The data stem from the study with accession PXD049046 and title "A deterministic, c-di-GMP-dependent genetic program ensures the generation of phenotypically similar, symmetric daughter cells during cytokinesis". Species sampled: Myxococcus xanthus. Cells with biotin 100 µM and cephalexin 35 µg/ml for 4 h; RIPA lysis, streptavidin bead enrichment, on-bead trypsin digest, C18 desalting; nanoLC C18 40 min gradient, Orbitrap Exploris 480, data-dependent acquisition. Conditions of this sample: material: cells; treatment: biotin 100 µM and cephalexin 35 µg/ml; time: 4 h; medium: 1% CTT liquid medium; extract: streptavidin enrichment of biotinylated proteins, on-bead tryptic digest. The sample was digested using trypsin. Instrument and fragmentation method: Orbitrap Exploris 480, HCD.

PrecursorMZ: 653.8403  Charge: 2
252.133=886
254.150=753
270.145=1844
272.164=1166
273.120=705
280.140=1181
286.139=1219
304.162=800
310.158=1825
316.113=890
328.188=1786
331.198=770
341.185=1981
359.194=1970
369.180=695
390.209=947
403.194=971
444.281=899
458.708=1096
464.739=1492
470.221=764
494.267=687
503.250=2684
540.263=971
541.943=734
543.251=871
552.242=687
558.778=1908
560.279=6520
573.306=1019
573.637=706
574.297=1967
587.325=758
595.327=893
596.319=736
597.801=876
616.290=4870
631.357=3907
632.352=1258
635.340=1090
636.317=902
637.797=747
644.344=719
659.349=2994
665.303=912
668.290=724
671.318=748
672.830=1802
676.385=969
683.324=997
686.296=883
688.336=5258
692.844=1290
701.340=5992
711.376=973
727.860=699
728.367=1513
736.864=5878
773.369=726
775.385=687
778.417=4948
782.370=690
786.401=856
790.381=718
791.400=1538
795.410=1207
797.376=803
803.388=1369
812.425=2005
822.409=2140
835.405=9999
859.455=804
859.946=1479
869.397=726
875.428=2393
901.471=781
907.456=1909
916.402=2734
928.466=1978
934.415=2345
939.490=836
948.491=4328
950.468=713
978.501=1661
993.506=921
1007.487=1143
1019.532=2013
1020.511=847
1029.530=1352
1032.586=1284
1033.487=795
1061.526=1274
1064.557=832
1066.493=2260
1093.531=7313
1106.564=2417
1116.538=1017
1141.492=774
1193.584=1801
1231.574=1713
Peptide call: LSSALFNAAQER (confident)
Error: -1.3 ppm
Intensity explained: 23%
Bond coverage: 9 of 11
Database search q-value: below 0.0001
Annotated peaks:
* 270.145 = b3-H2O
* 304.162 = y2
* 331.198 = a4
* 341.185 = b4-H2O
* 359.194 = b4
* 503.250 = y4
* 574.297 = y5
* 671.318 = y6-NH3
* 688.336 = y6
* 786.401 = b8-H2O
* 835.405 = y7
* 948.491 = y8
* 1019.532 = y9
* 1106.564 = y10
* 1193.584 = y11